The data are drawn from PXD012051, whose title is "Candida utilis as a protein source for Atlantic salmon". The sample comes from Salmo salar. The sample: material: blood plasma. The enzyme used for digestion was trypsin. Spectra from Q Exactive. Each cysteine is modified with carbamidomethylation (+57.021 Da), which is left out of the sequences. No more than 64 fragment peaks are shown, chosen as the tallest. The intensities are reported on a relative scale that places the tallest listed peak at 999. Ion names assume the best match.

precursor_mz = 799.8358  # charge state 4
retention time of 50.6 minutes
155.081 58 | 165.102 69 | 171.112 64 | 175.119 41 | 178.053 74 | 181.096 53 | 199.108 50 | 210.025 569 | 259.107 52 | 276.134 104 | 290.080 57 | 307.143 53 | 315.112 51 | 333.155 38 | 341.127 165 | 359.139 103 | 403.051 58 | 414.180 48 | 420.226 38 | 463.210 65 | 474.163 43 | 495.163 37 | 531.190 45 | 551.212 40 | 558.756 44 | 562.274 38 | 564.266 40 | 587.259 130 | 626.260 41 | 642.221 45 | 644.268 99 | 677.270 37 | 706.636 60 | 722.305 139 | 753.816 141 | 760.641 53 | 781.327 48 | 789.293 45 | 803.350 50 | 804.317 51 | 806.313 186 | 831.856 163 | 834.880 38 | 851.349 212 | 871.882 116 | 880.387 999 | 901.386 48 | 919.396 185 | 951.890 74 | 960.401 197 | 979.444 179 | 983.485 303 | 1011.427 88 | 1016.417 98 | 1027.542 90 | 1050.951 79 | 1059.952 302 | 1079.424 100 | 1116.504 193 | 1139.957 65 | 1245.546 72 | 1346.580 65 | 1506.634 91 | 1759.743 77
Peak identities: 175.12 = y1 +R, 463.21 = y3 +QC, 562.27 = y4 +V, 722.31 = y5 +C, 851.35 = y6 +E, 979.44 = y7 +K, 1116.50 = y8 +H, 558.76 = y8(2+), 1245.55 = y9 +E, 1346.58 = y10 +T, 1506.63 = y11 +C, 753.82 = y11(2+), 803.35 = y12(2+) +V, 831.86 = y13(2+) +G, 880.39 = y14(2+) +P, 587.26 = y14(3+), 960.40 = y15(2+) +C, 706.64 = y17(3+) +PT, 276.13 = b2 +FQ, 333.16 = b3 +G, 677.27 = b6 +PSC, 806.31 = b7 +E, 919.40 = b8 +I, 1079.42 = b9 +C, 871.88 = y14-NH3(2+), 951.89 = y15-NH3(2+), 259.11 = b2-NH3, 789.29 = b7-NH3, 901.39 = b8-H2O, 155.08 = internal GP, 171.11 = internal PT-CO, 181.10 = internal PT-H2O, 199.11 = internal PT, 290.08 = internal CE, 315.11 = internal CPG, 341.13 = internal CPT-H2O, 359.14 = internal CPT, 414.18 = internal CPGV, 474.16 = internal PSCE, 644.27 = internal PGVCTE
ID: FQGPSCEICPTCPGVCTEHKECVQCR [confident]
Calculated monoisotopic mass: 3195.3123 Da | Precursor mass error: +0.6 ppm | Matched intensity: 66% | Backbone bonds with an ion: 20 of 25